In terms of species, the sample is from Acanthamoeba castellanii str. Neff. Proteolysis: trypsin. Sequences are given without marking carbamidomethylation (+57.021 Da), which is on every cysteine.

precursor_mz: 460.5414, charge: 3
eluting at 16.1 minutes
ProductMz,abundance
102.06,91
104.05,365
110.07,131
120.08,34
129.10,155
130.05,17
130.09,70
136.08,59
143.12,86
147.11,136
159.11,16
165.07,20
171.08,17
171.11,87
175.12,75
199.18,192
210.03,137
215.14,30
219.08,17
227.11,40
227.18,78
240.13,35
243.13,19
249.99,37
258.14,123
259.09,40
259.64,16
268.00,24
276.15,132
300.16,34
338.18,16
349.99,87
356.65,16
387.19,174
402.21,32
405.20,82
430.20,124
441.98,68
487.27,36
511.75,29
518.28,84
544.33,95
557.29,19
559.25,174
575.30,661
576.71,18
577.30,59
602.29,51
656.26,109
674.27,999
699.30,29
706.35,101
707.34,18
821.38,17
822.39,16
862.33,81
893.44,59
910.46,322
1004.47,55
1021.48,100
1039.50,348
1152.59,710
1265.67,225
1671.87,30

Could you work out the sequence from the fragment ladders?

For precursor m/z 460.5414 and charge 3+: neutral mass 1378.602 Da.

In the y series, reading runs from the C-terminus and begins at water plus a proton (19.018):
y1 147.11: +128.09 = K
y2 276.15: +129.04 = E
y3 405.20: +129.05 = E
y4 518.28: +113.08 = L/I
y5 575.30: +57.02 = G
y6 706.35: +131.05 = M
Remainder from the last y ion to MH+: 673.26 = an unresolved gap

b series, read from the N-terminus, beginning at a proton (1.007):
b? 430.20: +429.19 = an unresolved gap
b? 559.25: +129.05 = E
b? 674.27: +115.02 = D
b? 862.33: +188.06 = maybe G + M, or S + T; order not shown

The steps fix <gap 429.19>EDMGLEEK, where a mass stands for residues that they leave open. L stands for leucine or isoleucine, which have the same mass.

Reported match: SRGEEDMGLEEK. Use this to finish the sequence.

429.19 Da is SRGE, whose residues add up to 429.197.
Total: 1378.603 Da calculated, 1378.602 Da from the precursor.

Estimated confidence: 99%
Fragment assignments: 102.06 -> immonium E; 104.05 -> immonium M; 129.10 -> y1-H2O; 130.09 -> y1-NH3; 143.12 -> GL-CO internal; 147.11 -> y1; 171.11 -> GL internal; 215.14 -> LE-CO internal; 227.11 -> b2-NH3; 243.13 -> LE internal; 258.14 -> y2-H2O; 259.09 -> EE internal; 259.64 -> y4++; 276.15 -> y2; 300.16 -> GLE internal; 387.19 -> y3-H2O; 402.21 -> a4; 405.20 -> y3; 430.20 -> b4; 518.28 -> y4; 557.29 -> y5-H2O; 559.25 -> b5; 575.30 -> y5; 656.26 -> b6-H2O; 674.27 -> b6; 706.35 -> y6; 862.33 -> b8